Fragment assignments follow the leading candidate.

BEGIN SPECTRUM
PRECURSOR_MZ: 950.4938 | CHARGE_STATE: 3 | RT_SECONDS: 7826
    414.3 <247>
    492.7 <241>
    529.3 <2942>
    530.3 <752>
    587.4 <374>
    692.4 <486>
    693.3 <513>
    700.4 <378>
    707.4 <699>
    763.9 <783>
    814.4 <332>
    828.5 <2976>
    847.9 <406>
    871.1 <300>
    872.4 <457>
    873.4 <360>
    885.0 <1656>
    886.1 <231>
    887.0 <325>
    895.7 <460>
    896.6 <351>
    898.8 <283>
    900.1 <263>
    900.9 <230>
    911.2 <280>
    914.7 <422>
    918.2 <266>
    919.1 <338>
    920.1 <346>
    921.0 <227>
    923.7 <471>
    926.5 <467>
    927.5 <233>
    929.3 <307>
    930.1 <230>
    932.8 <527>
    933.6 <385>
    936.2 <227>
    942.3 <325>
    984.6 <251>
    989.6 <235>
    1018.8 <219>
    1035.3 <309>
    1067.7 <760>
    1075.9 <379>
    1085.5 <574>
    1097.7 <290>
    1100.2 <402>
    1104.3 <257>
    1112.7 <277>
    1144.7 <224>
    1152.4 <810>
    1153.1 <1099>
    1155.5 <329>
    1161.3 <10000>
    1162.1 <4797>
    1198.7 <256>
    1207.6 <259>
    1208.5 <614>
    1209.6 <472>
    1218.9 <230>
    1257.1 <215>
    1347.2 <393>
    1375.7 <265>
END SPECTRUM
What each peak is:
414.3: b2
529.3: b3
530.3: b3 isotope
700.4: y6
1112.7: y17++
1144.7: y8
1152.4: y18-H2O++ or y18-NH3++
1161.3: y18++
Candidates, best first: {"(tmt)-ALDPPNTNC(cam)YVC(cam)ASK(tmt)PEVTVR": "70%"}
Precursor neutral mass: 2848.460 Da

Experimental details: The sample derives from Mus musculus. Proteins were cut into peptides with trypsin. Which instrument and fragmentation? Orbitrap Fusion Lumos and CID. Low-resolution MS/MS; allow 0.5 m/z on fragment masses.